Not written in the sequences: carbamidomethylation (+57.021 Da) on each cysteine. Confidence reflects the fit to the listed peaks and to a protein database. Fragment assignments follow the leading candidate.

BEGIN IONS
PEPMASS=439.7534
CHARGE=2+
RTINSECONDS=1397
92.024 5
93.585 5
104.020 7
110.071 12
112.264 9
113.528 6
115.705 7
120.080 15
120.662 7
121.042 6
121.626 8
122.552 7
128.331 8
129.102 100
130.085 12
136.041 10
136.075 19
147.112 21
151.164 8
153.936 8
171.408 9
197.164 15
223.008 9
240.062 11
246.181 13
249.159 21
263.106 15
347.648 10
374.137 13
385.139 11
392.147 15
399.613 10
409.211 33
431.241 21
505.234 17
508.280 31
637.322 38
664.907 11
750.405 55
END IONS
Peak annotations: 147.112 is y1 +K, 246.181 is y2 +V, 409.211 is y3 +M[+31.9898], 508.280 is y4 +V, 637.322 is y5 +E, 750.405 is y6 +L, 129.102 is y1-H2O, 130.085 is y1-NH3, 431.241 is prec-NH3^2, 374.137 is internal EVM[+31.9898]-H2O, 392.147 is internal EVM[+31.9898], 505.234 is internal LEVM[+31.9898]
Matches:
1. KLEVM[+31.9898]VK, probability 90%
Molecular formula: C38H71N9O12S | Precursor error: -2.3 ppm | Intensity explained: 58% | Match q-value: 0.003 | Organism: Flavobacterium johnsoniae | Neutral mass: 877.492 Da

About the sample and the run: The sample under study is from Flavobacterium johnsoniae UW101. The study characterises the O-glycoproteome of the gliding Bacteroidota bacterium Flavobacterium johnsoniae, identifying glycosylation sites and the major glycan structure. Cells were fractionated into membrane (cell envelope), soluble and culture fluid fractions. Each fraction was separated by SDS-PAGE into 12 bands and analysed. Experimental condition: strain: UW101; extract: SDS-PAGE gel bands, trypsin digest. The protein sample was treated with trypsin for digestion. Recorded on Orbitrap Fusion Lumos.